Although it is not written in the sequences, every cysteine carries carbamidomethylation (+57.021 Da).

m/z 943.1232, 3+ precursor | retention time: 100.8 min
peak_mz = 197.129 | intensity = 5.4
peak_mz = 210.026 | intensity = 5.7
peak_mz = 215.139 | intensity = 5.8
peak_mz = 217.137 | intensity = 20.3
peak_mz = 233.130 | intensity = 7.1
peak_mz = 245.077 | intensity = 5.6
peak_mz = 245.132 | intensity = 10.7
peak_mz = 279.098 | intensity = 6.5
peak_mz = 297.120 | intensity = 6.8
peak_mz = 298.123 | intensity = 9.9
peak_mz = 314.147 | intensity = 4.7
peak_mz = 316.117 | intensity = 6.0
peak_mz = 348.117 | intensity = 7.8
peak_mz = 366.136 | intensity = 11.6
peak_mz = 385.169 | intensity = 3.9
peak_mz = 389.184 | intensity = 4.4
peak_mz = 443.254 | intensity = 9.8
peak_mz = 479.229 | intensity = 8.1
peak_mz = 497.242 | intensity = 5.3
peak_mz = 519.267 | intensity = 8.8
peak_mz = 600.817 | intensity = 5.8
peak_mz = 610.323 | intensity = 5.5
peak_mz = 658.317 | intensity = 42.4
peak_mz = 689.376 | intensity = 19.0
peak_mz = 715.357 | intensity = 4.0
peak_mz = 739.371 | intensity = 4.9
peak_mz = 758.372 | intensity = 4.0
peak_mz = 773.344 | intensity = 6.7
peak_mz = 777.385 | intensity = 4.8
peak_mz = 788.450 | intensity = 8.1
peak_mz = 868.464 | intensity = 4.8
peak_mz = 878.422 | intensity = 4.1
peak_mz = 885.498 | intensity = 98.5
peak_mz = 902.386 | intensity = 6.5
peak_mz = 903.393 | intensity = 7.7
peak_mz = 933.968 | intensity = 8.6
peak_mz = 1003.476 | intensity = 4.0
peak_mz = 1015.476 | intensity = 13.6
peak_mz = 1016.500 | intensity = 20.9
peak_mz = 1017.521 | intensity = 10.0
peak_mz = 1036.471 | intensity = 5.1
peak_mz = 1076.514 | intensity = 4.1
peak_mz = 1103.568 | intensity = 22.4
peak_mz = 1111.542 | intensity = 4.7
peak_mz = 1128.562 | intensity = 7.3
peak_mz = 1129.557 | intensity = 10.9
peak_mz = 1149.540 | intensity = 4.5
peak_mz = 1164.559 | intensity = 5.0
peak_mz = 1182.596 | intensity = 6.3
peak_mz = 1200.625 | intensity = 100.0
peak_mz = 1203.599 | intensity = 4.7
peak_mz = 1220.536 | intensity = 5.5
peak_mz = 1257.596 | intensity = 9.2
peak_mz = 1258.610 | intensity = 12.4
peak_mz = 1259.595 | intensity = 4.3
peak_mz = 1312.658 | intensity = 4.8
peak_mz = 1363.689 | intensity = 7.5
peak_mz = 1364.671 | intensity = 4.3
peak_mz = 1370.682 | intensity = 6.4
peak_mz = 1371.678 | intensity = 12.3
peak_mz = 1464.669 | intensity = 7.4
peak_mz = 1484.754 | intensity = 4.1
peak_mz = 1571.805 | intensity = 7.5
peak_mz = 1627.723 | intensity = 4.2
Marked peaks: {"519.267": "y4", "689.376": "y6 +GI", "788.450": "y7 +V", "885.498": "y8 +P", "443.254": "y8 2+", "1103.568": "y10 +SM", "1200.625": "y11 +P", "600.817": "y11 2+", "1363.689": "y12 +Y", "245.132": "b2 +LM", "1036.471": "b9", "1464.669": "b13", "1627.723": "b14 +Y", "868.464": "y8-NH3", "1182.596": "y11-H2O", "217.137": "a2", "197.129": "internal PV", "215.139": "internal TI", "245.077": "internal DE", "316.117": "internal DEA"}
Assignment: LMFDENGKTIDEAYPSMPVGITGWR, 0.90
PTMs: none | Chemical formula: C126H191N31O39S2 | Calculated monoisotopic mass: 2826.3357 Da | Share of listed intensity explained: 51% | Residues whose order the peaks leave open: L1-M2, F3-T9, I10-A13, S16-M17, G20-I21, T22-R25

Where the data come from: Cleaved with trypsin. Instrument | Q Exactive.